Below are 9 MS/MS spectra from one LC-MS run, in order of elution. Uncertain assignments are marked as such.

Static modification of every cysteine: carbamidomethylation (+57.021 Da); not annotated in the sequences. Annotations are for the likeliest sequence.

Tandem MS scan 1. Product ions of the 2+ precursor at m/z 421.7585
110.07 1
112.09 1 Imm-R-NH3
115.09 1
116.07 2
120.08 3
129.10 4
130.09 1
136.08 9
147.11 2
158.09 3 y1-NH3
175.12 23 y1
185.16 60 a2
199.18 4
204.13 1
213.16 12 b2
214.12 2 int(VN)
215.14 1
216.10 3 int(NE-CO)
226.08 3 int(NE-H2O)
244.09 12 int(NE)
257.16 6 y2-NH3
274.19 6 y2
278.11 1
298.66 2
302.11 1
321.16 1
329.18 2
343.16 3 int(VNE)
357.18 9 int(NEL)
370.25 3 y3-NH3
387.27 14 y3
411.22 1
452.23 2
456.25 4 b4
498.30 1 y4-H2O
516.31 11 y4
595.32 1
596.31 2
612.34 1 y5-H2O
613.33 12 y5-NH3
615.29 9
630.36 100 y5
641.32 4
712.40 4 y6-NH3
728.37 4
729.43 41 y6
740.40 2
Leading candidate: IVNELVR
Probability: 0.99
Formula: C37H67N11O11
Monoisotopic mass: 841.5022 Da
Bonds covered: 6 of 6
Organism: Homo sapiens
Precursor neutral mass: 841.502 Da
Order not fixed by the main ion series: none

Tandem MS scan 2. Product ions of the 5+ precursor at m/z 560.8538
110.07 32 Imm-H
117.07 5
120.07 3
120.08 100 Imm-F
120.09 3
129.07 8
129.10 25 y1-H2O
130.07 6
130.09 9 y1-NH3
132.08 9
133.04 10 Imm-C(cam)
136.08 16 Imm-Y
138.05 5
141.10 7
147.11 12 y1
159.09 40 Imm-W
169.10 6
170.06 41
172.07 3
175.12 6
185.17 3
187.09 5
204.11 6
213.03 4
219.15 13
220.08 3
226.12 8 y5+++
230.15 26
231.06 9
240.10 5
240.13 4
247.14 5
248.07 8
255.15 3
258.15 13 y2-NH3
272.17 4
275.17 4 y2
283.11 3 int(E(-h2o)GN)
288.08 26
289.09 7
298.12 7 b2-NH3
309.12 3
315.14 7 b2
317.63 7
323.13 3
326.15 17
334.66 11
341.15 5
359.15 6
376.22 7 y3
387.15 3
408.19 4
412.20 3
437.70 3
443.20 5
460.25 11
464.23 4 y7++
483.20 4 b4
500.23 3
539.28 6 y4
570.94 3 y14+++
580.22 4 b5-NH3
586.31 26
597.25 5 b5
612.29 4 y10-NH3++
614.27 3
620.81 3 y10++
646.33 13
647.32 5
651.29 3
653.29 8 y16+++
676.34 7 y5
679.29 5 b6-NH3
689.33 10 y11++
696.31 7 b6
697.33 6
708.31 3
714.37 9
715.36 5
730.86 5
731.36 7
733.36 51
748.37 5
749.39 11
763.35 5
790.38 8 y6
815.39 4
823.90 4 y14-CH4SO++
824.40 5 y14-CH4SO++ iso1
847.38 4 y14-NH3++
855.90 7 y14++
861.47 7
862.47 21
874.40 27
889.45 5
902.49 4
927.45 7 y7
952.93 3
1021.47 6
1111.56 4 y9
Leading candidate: WQE(-h2o)GNVFSCSVM(ox)HEALHNHYTQK
Probability: 0.85
Formula: C122H174N36O37S2
Monoisotopic mass: 2799.2282 Da
Bonds covered: 16 of 22
Organism: Homo sapiens
Precursor neutral mass: 2799.233 Da
Order not fixed by the main ion series: W1-Q2, E3-G4, S8-C9, S10-M12, A15-L16

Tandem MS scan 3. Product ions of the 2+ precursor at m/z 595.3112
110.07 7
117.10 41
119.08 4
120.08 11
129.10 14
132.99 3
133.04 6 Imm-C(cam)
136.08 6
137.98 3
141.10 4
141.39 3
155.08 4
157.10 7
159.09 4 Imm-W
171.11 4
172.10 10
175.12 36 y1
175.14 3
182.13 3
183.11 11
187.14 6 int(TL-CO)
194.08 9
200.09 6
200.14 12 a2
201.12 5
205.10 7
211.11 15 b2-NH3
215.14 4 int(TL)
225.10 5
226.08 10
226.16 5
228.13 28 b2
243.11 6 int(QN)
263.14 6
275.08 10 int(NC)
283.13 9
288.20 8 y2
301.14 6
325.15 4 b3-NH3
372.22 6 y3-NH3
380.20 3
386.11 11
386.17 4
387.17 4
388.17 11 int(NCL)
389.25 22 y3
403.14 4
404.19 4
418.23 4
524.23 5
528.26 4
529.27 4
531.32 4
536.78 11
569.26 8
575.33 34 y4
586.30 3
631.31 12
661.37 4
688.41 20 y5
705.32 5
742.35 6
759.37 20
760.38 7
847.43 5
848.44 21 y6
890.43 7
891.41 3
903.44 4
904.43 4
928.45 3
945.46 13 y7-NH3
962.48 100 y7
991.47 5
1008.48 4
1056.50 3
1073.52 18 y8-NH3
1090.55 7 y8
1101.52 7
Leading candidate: VQNCLWTLR
Probability: 0.99
Formula: C52H84N16O14S
Monoisotopic mass: 1188.6074 Da
Bonds covered: 8 of 8
Precursor neutral mass: 1188.608 Da
Order not fixed by the main ion series: none

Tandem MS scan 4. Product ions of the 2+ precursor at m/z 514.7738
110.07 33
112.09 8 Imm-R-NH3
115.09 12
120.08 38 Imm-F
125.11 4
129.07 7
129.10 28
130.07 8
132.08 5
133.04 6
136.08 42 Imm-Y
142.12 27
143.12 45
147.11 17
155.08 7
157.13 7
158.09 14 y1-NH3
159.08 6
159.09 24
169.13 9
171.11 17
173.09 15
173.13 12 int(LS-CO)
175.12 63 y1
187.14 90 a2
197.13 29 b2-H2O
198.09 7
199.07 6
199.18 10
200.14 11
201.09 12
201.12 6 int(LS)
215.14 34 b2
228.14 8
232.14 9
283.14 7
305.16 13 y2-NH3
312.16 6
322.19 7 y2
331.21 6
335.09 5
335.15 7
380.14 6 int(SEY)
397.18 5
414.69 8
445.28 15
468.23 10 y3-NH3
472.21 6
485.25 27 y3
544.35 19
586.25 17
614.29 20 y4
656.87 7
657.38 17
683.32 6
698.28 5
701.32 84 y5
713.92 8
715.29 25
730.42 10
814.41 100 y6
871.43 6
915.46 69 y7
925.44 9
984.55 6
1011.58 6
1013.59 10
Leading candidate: ITLSEYFR
Probability: 0.99
Formula: C48H73N11O14
Monoisotopic mass: 1027.5338 Da
Bonds covered: 7 of 7
Organism: Homo sapiens
Precursor neutral mass: 1027.533 Da
Order not fixed by the main ion series: none

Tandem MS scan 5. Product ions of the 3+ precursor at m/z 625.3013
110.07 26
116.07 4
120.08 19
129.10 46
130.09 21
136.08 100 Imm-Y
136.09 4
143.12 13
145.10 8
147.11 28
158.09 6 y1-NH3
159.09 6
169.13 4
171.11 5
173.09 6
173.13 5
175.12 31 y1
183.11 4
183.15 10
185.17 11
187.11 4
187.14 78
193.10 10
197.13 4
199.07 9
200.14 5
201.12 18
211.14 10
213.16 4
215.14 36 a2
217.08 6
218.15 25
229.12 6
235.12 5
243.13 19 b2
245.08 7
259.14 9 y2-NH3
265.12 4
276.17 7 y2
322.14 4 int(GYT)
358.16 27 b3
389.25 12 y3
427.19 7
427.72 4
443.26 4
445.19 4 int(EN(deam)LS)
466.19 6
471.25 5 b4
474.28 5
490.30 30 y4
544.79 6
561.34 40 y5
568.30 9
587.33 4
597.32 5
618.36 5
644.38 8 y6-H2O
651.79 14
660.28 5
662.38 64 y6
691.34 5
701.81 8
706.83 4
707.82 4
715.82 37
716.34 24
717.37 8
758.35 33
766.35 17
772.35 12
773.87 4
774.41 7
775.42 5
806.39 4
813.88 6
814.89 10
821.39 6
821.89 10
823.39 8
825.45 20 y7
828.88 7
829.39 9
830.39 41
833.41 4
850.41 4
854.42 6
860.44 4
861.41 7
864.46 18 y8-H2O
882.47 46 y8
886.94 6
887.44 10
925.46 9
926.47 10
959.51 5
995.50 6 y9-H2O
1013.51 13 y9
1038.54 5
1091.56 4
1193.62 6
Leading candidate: LEN(deam)LSSSEMGYTATLTR
Probability: 0.90
Formula: C78H128N20O31S
Monoisotopic mass: 1872.8775 Da
Bonds covered: 12 of 16
Organism: Homo sapiens
Precursor neutral mass: 1872.882 Da
Order not fixed by the main ion series: L1-E2, S5-E8

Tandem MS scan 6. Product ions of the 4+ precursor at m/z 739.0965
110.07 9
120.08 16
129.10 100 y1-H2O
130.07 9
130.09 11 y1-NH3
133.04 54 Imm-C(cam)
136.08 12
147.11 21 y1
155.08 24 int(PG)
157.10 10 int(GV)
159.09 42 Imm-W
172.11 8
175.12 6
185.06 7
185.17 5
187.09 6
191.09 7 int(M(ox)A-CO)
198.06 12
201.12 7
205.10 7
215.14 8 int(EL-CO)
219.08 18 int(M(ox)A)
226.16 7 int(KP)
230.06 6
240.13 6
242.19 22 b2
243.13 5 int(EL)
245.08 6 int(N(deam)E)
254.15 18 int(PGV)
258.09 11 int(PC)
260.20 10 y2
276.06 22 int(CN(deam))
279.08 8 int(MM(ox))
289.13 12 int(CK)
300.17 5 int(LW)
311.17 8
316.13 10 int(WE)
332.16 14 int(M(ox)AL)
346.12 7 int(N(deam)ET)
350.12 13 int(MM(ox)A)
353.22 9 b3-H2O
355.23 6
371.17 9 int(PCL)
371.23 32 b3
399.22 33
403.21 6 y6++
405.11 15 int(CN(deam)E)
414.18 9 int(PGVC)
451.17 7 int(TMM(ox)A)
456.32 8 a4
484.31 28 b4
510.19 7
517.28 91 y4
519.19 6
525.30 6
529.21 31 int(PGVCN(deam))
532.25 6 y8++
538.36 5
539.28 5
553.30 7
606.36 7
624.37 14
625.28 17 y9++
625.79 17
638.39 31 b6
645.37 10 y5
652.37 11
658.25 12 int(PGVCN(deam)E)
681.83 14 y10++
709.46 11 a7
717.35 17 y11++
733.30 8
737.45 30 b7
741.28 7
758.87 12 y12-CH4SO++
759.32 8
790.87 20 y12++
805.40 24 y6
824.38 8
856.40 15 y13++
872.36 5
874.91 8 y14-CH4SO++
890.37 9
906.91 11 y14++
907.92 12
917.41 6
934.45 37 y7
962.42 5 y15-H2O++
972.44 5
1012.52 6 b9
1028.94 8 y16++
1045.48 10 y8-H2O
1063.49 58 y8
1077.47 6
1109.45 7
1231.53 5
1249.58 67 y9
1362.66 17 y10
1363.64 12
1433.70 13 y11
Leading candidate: LKELPGVCN(deam)ETMM(ox)ALWEECKPCLK
Probability: 0.95
Also possible: LKELPGVCN(deam)ETM(ox)MALWEECKPCLK (prob. 0.05)
Formula: C126H205N31O40S5
Monoisotopic mass: 2952.3564 Da
Bonds covered: 20 of 23
Organism: Homo sapiens
Precursor neutral mass: 2952.357 Da
Order not fixed by the main ion series: L1-K2, P5-G6, P21-C22

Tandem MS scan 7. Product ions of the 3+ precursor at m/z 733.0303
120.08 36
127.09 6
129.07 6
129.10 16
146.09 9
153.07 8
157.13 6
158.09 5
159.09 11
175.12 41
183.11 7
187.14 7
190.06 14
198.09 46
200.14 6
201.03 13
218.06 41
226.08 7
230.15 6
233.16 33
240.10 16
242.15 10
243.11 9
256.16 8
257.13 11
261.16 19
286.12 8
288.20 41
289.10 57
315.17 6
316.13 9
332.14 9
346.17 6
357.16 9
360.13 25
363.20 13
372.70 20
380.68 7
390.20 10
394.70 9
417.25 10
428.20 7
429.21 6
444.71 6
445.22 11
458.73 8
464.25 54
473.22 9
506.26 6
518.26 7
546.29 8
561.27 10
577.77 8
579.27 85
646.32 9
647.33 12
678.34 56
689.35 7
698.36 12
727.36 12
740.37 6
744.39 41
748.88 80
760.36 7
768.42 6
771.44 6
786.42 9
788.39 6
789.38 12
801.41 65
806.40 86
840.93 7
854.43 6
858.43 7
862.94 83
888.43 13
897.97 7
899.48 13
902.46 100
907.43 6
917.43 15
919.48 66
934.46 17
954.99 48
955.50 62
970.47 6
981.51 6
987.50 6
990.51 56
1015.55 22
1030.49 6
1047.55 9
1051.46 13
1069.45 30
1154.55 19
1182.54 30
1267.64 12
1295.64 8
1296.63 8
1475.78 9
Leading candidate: unassigned
Precursor neutral mass: 2196.069 Da

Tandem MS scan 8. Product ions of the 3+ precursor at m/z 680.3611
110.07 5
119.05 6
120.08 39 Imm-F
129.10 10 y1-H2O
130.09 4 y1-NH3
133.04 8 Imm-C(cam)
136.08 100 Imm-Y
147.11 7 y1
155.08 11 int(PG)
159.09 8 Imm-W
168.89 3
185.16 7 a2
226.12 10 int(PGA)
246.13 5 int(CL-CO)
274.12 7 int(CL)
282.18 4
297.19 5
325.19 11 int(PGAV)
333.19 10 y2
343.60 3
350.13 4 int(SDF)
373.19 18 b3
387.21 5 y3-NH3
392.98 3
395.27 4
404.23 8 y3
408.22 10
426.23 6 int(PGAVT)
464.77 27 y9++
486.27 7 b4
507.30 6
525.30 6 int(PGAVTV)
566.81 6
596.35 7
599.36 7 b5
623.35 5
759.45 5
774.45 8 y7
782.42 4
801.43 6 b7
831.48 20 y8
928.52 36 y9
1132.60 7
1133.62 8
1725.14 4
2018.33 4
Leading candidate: LVCLISDFYPGAVTVAWK
Probability: 0.98
Formula: C97H147N21O25S
Monoisotopic mass: 2038.0598 Da
Bonds covered: 10 of 17
Precursor neutral mass: 2038.061 Da
Order not fixed by the main ion series: L1-C3, S6-D7, F8-Y9, A12-V15

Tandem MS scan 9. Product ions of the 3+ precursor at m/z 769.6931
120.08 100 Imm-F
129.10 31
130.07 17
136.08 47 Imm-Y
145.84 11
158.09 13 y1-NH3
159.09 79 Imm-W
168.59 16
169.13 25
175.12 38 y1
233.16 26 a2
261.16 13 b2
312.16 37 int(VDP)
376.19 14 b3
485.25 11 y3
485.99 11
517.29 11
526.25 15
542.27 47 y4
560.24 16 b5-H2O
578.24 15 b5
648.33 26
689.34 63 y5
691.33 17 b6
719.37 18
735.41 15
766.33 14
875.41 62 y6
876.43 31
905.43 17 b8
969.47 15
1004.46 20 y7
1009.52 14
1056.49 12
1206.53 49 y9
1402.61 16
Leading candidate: FLN(deam)DSIVDPVDSEWFGFYR
Probability: 0.98
Formula: C109H147N23O33
Monoisotopic mass: 2306.0532 Da
Bonds covered: 12 of 18
Organism: Homo sapiens
Precursor neutral mass: 2306.057 Da
Order not fixed by the main ion series: F1-L2, D4-S5, V7-D8, P9-V10, D11-S12, F17-Y18

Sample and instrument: Organism of origin: Homo sapiens. Sample conditions: material: urine; method: Orbitrap Exploris 480, FAIMS 3 compensation voltages, 180 min gradient. Protease for the digest: trypsin. The experiment used HCD for fragmentation.